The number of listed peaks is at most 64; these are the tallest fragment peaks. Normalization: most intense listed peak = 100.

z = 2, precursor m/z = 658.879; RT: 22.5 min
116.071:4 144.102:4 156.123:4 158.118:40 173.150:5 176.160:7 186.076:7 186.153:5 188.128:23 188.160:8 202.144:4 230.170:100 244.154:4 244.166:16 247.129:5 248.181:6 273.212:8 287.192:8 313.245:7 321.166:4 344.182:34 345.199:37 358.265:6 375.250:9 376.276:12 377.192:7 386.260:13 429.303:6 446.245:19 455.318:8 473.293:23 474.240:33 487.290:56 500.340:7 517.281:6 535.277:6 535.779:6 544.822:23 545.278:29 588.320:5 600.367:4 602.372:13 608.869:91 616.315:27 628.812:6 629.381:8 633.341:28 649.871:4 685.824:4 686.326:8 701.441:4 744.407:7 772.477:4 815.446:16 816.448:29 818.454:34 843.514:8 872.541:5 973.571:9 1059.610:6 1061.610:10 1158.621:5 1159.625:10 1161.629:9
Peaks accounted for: 376.28: y1 +K(+229.16); 701.44: y3 +K(+100.02)P; 772.48: y4 +A; 843.51: y5 +A; 345.20: b1 +(+229.16)-D; 474.24: b2 +E; 545.28: b3 +A; 616.32: b4 +A; 358.27: y1-18; 455.32: y2-18; 446.25: a2; 517.28: a3; 588.32: a4; 649.87: p-18^2+; 230.17: cleaved tag
Peptide: (+229.16)-DEAAK(+100.02)PK(+229.16)
Assignment confidence: 0.85
Modifications: a TMT 6/10/11-plex tag on the N-terminus, succinylation on K5 and a TMT 6/10/11-plex tag on K7
Chemical formula: C52[13C]8H99N11[15N]2O19
Explained intensity: 31%
Cleavages seen: 5 of 6
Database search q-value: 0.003
Protein match: Titin (Ttn, A2ASS6)
Location: 12853-12859
Organism: Mus musculus
Neutral mass: 1315.743 Da
Residues whose order the peaks leave open: K5-P6

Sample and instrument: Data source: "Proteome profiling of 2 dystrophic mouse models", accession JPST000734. Species: Mus musculus. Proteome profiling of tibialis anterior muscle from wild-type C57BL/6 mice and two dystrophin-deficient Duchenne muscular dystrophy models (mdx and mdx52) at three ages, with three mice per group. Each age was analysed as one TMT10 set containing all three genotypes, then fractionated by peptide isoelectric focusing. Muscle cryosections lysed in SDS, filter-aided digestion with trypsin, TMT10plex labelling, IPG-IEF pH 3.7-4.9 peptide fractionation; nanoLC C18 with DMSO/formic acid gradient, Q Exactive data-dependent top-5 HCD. Experimental condition: strain: C57BL/6 background; material: tibialis anterior muscle; health: mixed: healthy and Duchenne muscular dystrophy models; multiplexed genotypes: wild type, mdx, mdx52 (3 mice each); fraction: IEF fraction 23. Peptides were produced with trypsin as the protease. MS/MS on Q Exactive, fragmentation by HCD.